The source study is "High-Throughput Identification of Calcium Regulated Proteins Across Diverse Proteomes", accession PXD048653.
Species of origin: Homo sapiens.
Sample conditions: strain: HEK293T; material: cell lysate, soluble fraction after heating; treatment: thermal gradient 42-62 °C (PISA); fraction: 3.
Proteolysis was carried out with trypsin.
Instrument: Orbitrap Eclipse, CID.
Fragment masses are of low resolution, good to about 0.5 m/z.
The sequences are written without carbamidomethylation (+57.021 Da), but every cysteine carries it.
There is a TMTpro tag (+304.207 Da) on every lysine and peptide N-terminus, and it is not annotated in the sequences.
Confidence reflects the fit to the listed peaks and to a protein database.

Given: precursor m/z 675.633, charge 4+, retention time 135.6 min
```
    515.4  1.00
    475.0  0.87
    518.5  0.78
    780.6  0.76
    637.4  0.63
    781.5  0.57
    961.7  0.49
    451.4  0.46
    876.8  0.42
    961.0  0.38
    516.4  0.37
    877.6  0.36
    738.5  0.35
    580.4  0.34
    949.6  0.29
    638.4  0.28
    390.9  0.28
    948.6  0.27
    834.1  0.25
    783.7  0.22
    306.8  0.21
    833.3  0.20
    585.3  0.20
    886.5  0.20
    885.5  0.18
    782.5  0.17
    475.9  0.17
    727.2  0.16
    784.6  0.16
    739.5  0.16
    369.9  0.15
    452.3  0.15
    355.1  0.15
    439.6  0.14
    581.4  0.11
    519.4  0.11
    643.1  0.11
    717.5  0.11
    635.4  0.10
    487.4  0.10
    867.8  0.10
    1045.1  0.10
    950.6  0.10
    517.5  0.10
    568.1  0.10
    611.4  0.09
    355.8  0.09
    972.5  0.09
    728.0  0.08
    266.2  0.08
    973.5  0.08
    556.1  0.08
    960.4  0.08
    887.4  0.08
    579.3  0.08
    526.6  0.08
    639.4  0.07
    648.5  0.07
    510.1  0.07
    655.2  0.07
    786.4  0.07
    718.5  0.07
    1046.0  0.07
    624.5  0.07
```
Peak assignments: 515.4 b2 | 475.0 y6++ or b7++ | 518.5 y7++ | 780.6 b5 | 637.4 y3 | 451.4 y1 | 876.8 y13++ or b14++ | 961.0 y15++ | 516.4 b2 isotope | 738.5 y4 | 580.4 y2 | 638.4 y3 isotope | 948.6 y6 or b7 | 783.7 b12++ | 833.3 b13++ | 727.2 b11++ | 739.5 y4 isotope | 369.9 y4++ | 452.3 y1 isotope | 581.4 y2 isotope | 487.4 a2 | 624.5 y9++
Peptide candidates:
  PLPPAPAPDEYLVSPITGEK: very high
Elemental formula: C113[13C]14H201N23[15N]4O36
Calculated monoisotopic mass: 2698.5079 Da
Bond coverage: 9 of 19